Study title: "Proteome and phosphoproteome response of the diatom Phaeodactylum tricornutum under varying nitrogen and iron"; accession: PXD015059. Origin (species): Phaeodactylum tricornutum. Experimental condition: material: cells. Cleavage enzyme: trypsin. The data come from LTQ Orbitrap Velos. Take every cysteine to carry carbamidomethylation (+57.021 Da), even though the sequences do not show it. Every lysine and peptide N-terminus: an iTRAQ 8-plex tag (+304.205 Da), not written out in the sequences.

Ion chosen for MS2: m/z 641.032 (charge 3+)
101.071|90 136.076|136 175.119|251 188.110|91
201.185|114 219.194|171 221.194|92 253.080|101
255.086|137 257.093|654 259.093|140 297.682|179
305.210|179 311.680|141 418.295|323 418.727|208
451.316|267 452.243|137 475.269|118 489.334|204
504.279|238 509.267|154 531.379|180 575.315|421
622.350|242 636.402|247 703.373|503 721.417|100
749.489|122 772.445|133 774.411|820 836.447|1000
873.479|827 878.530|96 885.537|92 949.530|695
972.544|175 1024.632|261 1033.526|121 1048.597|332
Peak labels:
  175.119 y1
  504.279 y4
  575.315 y5
  703.373 y6
  774.411 y7
  873.479 y8
  972.544 y9
  452.243 b1
  509.267 b2
  622.350 b3
  721.417 b4
  836.447 b5
  949.530 b6
  1048.597 b7
  772.445 b5-CH4SO
  885.537 b6-CH4SO
  101.071 imm Q
  305.210 intact tag
Likeliest peptide: M[Oxidation]GLVDLVVAQASLER - firm
Chemical formula: C76[13C]7H145N22[15N]O26S | Bond coverage: 12 of 14 | Organism: Phaeodactylum tricornutum